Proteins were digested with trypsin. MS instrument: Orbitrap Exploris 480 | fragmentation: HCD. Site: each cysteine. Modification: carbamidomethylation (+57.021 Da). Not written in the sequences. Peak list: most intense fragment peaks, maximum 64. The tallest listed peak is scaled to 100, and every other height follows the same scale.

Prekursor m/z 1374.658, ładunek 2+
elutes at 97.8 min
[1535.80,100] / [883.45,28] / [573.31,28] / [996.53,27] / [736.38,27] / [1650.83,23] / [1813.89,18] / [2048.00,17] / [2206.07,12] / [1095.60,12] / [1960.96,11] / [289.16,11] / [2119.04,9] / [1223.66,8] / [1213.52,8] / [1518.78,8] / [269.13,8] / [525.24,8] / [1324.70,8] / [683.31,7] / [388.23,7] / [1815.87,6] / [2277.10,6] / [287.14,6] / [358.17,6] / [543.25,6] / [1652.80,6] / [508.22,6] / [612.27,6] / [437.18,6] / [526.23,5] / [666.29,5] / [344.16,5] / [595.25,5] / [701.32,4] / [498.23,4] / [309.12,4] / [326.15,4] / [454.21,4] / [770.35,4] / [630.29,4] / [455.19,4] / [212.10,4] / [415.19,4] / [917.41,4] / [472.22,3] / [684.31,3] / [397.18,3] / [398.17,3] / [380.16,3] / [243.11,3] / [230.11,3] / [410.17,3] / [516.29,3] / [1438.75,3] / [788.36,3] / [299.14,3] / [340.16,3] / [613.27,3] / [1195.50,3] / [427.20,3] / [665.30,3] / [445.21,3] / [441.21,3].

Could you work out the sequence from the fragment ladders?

Converting the precursor at m/z 1374.658 (2+) to neutral mass gives 2747.301 Da.

y-ion ladder, read starting at the C-terminus, from H2O plus a proton (19.018):
y2 289.16: +270.14 = tentatively N + R, order unknown
y3 388.23: +99.07 = V
y4 516.29: +128.06 = Q
y5 573.31: +57.02 = G
y6 736.38: +163.07 = Y
y7 883.45: +147.07 = F
y8 996.53: +113.08 = L/I
y9 1095.60: +99.07 = V
y10 1223.66: +128.06 = Q
y11 1324.70: +101.04 = T
y12 1438.75: +114.05 = N
y13 1535.80: +97.05 = P
y14 1650.83: +115.03 = D
y15 1813.89: +163.06 = Y
y16 1960.96: +147.07 = F
y17 2048.00: +87.04 = S
y18 2119.04: +71.04 = A
y19 2206.07: +87.03 = S
y20 2277.10: +71.03 = A
From the last y ion to the whole peptide (MH+): 471.21 = an open gap

b ladder, read from the N-terminal end, beginning with a proton (1.007):
b ion 243.11: +242.10 = tentatively N + Q, order unknown
b ion 344.16: +101.05 = T
b ion 472.22: +128.06 = Q
b ion 543.25: +71.03 = A
b ion 630.29: +87.04 = S
b ion 701.32: +71.03 = A
b ion 788.36: +87.04 = S
b ion 1213.52: +425.16 = an open gap

Sequence with mass gaps: [242.10 Da]TQASASFYDPNTQVLFYGQV[270.14 Da]. L = Leu or Ile.

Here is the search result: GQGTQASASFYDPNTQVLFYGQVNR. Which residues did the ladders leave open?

The gap of 242.10 is GQG, calculated 242.102.
The gap of 270.14 is NR, calculated 270.144.
Peptide mass: 2747.294 Da (calculated).

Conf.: firm
Fragment matches: 1535.80: y13, 883.45: y7, 573.31: y5, 996.53: y8, 736.38: y6, 1650.83: y14, 1813.89: y15, 2048.00: y17, 2206.07: y19, 1095.60: y9, 1960.96: y16, 289.16: y2, 2119.04: y18, 1223.66: y10, 1213.52: b12, 1518.78: y13-NH3, 269.13: int QGT-H2O, 525.24: b6-H2O, 1324.70: y11, 683.31: b8-H2O, 388.23: y3, 2277.10: y20, 287.14: int QGT, 358.17: int GTQA, 543.25: b6, 612.27: b7-H2O, 526.23: b6-NH3, 344.16: b4, 701.32: b8, 326.15: b4-H2O, 454.21: b5-H2O, 770.35: b9-H2O, 630.29: b7, 455.19: b5-NH3, 212.10: int PN, 415.19: int QGTQ, 917.41: b10-H2O, 472.22: b5, 243.11: b3, 230.11: int TQ, 516.29: y4, 1438.75: y12, 788.36: b9, 1195.50: b12-H2O, 441.21: int PNTQ